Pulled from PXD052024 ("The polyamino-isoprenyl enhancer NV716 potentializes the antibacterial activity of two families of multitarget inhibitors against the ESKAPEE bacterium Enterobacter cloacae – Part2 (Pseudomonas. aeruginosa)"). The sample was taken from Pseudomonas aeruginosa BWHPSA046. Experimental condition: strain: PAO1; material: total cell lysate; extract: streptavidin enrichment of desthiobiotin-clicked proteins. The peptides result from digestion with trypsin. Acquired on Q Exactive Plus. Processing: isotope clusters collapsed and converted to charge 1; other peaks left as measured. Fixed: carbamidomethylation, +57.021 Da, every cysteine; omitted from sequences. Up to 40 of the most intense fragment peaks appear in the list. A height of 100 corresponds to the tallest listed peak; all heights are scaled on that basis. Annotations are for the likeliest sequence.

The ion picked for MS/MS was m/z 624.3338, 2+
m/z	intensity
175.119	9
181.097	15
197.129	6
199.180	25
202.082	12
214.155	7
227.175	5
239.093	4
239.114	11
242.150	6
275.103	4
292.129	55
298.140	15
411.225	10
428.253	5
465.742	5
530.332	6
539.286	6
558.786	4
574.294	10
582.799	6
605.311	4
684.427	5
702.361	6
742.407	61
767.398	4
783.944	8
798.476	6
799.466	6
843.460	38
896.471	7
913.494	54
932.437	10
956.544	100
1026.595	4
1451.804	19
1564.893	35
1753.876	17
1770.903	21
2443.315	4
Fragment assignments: 175.119 = y1 +R, 530.332 = y4 +LIE, 742.407 = y6 +PD, 843.460 = y7 +T, 956.544 = y8 +L, 292.129 = b2 +YQ, 275.103 = b2-17, 199.180 = internal LI-28, 214.155 = internal QL-28, 227.175 = internal LI, 242.150 = internal QL
Likeliest peptide: YQLTPDLIER [almost certain, 99%]
Modifications: none | Precursor error: -2.2 ppm | Intensity explained: 50% | Cleavages seen: 5 of 9 | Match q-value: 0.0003 | Order not fixed by the main ion series: Y1-Q2, P5-D6, L7-E9